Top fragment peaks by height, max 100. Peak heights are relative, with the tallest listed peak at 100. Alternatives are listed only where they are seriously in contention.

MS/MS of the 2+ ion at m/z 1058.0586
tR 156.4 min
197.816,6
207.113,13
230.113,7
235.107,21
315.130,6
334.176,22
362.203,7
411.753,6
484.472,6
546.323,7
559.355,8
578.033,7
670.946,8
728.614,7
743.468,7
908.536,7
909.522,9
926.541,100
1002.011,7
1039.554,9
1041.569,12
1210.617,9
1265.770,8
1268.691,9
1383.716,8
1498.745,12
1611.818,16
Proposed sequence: SFVVALDDVQDPGNVGTIIR
How sure: 90%
Precursor mass error: +0.9 ppm
Matched intensity: 69%
Cleavages seen: 9 of 19
From protein: SpoU rRNA methylase family protein (CT1888, Q8KBA1)
Position in protein: 115-134
Labelled peaks:
mz,ion
559.355,y5
926.541,y9
1041.569,y10
1268.691,y12
1383.716,y13
1498.745,y14
1611.818,y15
235.107,b2
334.176,b3
908.536,y9-H2O
909.522,y9-NH3
207.113,a2

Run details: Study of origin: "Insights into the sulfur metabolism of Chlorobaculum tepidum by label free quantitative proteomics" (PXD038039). In terms of species, the sample is from Chlorobaculum tepidum TLS. The peptides result from digestion with trypsin. Fragmentation was carried out by HCD.